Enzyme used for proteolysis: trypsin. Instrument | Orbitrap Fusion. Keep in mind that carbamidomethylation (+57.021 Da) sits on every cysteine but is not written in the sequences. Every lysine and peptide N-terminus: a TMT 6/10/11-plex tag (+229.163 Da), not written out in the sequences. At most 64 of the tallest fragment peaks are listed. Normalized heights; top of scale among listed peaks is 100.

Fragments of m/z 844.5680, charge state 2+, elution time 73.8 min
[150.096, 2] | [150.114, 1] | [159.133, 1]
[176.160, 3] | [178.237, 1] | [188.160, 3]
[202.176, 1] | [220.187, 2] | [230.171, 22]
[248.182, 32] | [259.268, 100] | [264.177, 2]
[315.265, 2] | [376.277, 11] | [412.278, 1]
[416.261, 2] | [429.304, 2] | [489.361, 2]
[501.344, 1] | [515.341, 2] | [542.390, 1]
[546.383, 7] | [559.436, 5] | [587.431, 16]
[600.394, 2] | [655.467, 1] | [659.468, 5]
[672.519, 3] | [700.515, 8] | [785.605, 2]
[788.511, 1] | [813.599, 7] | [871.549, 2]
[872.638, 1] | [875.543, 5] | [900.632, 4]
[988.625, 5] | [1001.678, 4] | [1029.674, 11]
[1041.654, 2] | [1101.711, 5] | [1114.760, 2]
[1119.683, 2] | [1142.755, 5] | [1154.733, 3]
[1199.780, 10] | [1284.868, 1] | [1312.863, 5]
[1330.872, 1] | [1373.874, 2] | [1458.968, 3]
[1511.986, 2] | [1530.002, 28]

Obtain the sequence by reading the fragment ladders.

The 2+ precursor ion, m/z 844.5680, has neutral mass 1687.121 Da.

y series, C-terminal end first, starting from the mass of water plus a proton (19.018):
y1 376.277: +357.259 = K(+229.16)
y2 489.361: +113.084 = L/I
y3 546.383: +57.022 = G
y4 659.468: +113.085 = L/I
y5 788.511: +129.043 = E
y6 875.543: +87.032 = S
y7 988.625: +113.082 = L/I
y8 1101.711: +113.086 = L/I
Beyond the last y ion, up to the whole peptide (MH+): 586.42 = K(+229.16) with the terminal +229.16

b ladder (N-terminus first), start = proton (1.007):
b1 587.431: +586.424 = K(+229.16) with the terminal +229.16
b2 700.515: +113.084 = L/I
b3 813.599: +113.084 = L/I
b4 900.632: +87.033 = S
b5 1029.674: +129.042 = E
b6 1142.755: +113.081 = L/I
b7 1199.780: +57.025 = G
b8 1312.863: +113.083 = L/I
How far from the last b ion to MH+ minus water? 357.26 = K(+229.16)

The matched peptide is KILSELGIK, calculated mass 1687.122 Da. Caveat: nothing in these steps tells L from I.

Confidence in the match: 99%
Identified fragments: 376.277 [y1]; 489.361 [y2]; 546.383 [y3]; 659.468 [y4]; 788.511 [y5]; 875.543 [y6]; 988.625 [y7]; 1101.711 [y8]; 587.431 [b1]; 700.515 [b2]; 813.599 [b3]; 900.632 [b4]; 1029.674 [b5]; 515.341 [b5(2+)]; 1142.755 [b6]; 1199.780 [b7]; 600.394 [b7(2+)]; 1312.863 [b8]; 559.436 [a1]; 672.519 [a2]; 785.605 [a3]; 872.638 [a4]; 1001.678 [a5]; 1114.760 [a6]; 1284.868 [a8]; 230.171 [cleaved tag]